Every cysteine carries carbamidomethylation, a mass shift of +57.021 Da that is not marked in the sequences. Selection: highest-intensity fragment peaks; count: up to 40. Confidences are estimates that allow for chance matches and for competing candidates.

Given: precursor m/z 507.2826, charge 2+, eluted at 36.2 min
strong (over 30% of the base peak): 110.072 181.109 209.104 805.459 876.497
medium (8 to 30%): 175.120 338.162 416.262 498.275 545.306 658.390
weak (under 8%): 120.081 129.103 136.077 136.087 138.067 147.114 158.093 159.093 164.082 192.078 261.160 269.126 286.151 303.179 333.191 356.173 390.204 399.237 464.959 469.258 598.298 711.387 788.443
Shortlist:
  HAFLELQR (0.99)
PTMs: none
Calculated monoisotopic mass: 1012.5454 Da
Error: +5.2 ppm
Protein: Transcription factor 24 (TCF24, Q7RTU0)
Location: 67-74
Organism: Homo sapiens
Fragment ions: 175.120 = y1 +R, 303.179 = y2 +Q, 416.262 = y3 +L, 545.306 = y4 +E, 658.390 = y5 +L, 805.459 = y6 +F, 876.497 = y7 +A, 209.104 = b2 +HA, 356.173 = b3 +F, 469.258 = b4 +L, 598.298 = b5 +E, 711.387 = b6 +L, 158.093 = y1-NH3, 286.151 = y2-NH3, 399.237 = y3-NH3, 338.162 = b3-H2O, 181.109 = a2, 498.275 = p-H2O 2+, 261.160 = internal FL, 390.204 = internal FLE, 110.072 = imm H, 120.081 = imm F

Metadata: Sample: Homo sapiens. Proteins were cut into peptides with trypsin. Fragmentation method: HCD.